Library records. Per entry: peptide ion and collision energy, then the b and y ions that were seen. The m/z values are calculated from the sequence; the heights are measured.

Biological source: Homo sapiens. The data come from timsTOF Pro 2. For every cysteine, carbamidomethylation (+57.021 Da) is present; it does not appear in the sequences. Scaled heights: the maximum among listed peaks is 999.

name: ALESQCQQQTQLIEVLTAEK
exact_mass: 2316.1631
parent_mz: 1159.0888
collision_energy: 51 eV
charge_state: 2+
ms2:
- mz: 347.193
  int: 999
  ann: "y3"
- mz: 448.240
  int: 381
  ann: "y4"
- mz: 529.262
  int: 986
  ann: "b5"
- mz: 561.324
  int: 562
  ann: "y5"
- mz: 660.393
  int: 606
  ann: "y6"
- mz: 689.292
  int: 943
  ann: "b6"
- mz: 789.435
  int: 537
  ann: "y7"
- mz: 817.351
  int: 912
  ann: "b7"
- mz: 902.519
  int: 687
  ann: "y8"
- mz: 945.409
  int: 437
  ann: "b8"
- mz: 1015.603
  int: 593
  ann: "y9"
- mz: 1143.662
  int: 262
  ann: "y10"
- mz: 1174.516
  int: 674
  ann: "b10"
- mz: 1244.710
  int: 524
  ann: "y11"
- mz: 1302.574
  int: 431
  ann: "b11"
- mz: 1372.768
  int: 412
  ann: "y12"
- mz: 1415.658
  int: 543
  ann: "b12"
- mz: 1528.742
  int: 481
  ann: "b13"
- mz: 1657.785
  int: 56
  ann: "b14"

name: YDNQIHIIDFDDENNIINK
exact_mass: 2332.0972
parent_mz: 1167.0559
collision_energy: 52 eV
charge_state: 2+
ms2:
- mz: 521.199
  int: 999
  ann: "b4"
- mz: 634.283
  int: 353
  ann: "b5"
- mz: 771.342
  int: 806
  ann: "b6"
- mz: 844.452
  int: 333
  ann: "y7"
- mz: 884.426
  int: 326
  ann: "b7"
- mz: 997.510
  int: 486
  ann: "b8"
- mz: 1112.537
  int: 473
  ann: "b9"
- mz: 1259.605
  int: 240
  ann: "b10"

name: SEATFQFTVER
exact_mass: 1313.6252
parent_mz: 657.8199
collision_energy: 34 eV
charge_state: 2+
ms2:
- mz: 389.167
  int: 999
  ann: "b4"
- mz: 504.278
  int: 371
  ann: "y4"
- mz: 536.235
  int: 403
  ann: "b5"
- mz: 651.346
  int: 781
  ann: "y5"
- mz: 664.294
  int: 634
  ann: "b6"
- mz: 779.405
  int: 577
  ann: "y6"
- mz: 926.473
  int: 628
  ann: "y7"
- mz: 1027.521
  int: 128
  ann: "y8"
- mz: 1098.558
  int: 179
  ann: "y9"

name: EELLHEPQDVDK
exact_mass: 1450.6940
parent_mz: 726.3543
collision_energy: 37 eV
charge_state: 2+
ms2:
- mz: 259.092
  int: 508
  ann: "b2"
- mz: 361.208
  int: 606
  ann: "y3"
- mz: 372.177
  int: 970
  ann: "b3"
- mz: 476.235
  int: 364
  ann: "y4"
- mz: 485.261
  int: 139
  ann: "b4"
- mz: 604.294
  int: 450
  ann: "y5"
- mz: 622.320
  int: 416
  ann: "b5"
- mz: 701.346
  int: 999
  ann: "y6"
- mz: 751.362
  int: 901
  ann: "b6"
- mz: 830.389
  int: 358
  ann: "y7"
- mz: 967.448
  int: 808
  ann: "y8"
- mz: 1091.500
  int: 312
  ann: "b9"

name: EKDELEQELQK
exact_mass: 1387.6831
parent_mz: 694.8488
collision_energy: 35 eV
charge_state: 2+
ms2:
- mz: 258.145
  int: 452
  ann: "b2"
- mz: 373.172
  int: 592
  ann: "b3"
- mz: 502.214
  int: 592
  ann: "b4"
- mz: 517.298
  int: 999
  ann: "y4"
- mz: 615.298
  int: 70
  ann: "b5"
- mz: 645.357
  int: 407
  ann: "y5"
- mz: 744.341
  int: 554
  ann: "b6"
- mz: 774.399
  int: 426
  ann: "y6"
- mz: 1016.526
  int: 159
  ann: "y8"
- mz: 1114.526
  int: 375
  ann: "b9"
- mz: 1131.553
  int: 401
  ann: "y9"